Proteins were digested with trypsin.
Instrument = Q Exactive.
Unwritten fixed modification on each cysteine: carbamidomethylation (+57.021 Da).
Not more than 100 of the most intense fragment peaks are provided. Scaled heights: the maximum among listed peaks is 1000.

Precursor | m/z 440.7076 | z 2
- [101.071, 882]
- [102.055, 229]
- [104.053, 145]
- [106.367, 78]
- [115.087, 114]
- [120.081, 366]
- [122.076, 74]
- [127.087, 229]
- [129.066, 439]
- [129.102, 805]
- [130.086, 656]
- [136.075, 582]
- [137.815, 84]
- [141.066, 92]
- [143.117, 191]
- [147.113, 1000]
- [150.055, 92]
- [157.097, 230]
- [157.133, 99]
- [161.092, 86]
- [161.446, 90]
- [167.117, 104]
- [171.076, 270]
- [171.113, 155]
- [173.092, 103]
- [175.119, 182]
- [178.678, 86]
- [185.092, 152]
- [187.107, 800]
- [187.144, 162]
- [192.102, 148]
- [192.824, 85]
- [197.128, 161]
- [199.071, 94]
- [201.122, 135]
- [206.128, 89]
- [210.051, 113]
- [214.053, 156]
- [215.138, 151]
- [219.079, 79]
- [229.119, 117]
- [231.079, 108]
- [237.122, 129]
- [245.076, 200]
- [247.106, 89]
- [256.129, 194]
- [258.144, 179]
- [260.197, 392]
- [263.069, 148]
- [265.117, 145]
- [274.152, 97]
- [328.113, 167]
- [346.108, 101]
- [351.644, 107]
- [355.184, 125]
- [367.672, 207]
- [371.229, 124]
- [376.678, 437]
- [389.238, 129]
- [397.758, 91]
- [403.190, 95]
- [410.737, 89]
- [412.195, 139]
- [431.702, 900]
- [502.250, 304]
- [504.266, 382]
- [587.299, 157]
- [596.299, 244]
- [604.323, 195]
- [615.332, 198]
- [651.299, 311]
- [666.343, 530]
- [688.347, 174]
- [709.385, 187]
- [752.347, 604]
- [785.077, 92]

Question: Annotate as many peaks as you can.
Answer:
147.113: y1 +K
260.197: y2 +I
389.238: y3 +E
504.266: y4 +D
651.299: y5 +M(ox)
752.347: y6 +T
376.678: y6²⁺
412.195: y7²⁺ +A
129.066: b2 +GA
129.102: y1-H2O
130.086: y1-NH3
371.229: y3-H2O
587.299: y5-CH4SO
688.347: y6-CH4SO
367.672: y6-H2O²⁺
403.190: y7-H2O²⁺
101.071: a2
431.702: parent-H2O²⁺
102.055: immonium E
104.053: immonium M

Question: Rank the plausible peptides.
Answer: GATM(ox)DEIK, high

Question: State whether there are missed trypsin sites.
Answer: No missed sites.

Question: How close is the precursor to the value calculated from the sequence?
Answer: The theoretical value, m/z 440.7077, yields a relative error of -0.2 ppm.